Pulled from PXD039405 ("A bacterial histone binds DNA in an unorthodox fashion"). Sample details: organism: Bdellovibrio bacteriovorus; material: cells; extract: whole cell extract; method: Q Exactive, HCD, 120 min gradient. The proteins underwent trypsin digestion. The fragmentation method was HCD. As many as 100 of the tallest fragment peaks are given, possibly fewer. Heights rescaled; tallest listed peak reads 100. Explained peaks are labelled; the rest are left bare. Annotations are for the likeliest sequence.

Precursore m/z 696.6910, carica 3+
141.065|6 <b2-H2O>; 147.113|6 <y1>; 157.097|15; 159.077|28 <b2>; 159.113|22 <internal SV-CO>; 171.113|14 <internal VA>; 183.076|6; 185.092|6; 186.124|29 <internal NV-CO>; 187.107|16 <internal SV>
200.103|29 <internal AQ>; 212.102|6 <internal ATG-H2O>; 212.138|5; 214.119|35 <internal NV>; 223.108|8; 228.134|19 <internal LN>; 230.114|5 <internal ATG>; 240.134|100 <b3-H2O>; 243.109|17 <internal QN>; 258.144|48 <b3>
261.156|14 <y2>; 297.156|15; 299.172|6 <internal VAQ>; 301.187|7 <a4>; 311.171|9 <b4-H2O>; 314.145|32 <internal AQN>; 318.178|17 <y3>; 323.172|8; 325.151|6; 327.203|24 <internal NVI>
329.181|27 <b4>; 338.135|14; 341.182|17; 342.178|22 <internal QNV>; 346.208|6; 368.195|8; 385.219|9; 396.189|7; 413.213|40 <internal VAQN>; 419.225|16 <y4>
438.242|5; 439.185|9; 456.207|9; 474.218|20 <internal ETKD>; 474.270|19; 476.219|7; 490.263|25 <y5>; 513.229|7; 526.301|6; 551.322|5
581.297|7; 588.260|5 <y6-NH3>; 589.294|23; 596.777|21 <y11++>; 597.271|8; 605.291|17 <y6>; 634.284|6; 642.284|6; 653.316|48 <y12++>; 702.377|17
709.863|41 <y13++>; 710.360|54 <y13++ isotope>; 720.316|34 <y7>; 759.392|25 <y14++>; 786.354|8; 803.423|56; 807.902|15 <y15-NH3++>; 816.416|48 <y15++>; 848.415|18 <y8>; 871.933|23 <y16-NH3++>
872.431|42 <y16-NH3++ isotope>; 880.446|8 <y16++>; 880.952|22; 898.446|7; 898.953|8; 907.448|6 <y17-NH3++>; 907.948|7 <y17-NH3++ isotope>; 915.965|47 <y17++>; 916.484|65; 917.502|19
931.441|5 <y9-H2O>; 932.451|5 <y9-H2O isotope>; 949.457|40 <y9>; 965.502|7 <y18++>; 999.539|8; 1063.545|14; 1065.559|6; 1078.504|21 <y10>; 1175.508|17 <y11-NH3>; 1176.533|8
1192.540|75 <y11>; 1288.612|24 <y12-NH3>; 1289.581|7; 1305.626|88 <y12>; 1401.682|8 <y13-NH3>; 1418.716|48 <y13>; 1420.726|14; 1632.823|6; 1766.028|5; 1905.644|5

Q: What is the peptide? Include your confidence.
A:
1. ASVAQNVILNETKDDATGNK | 99%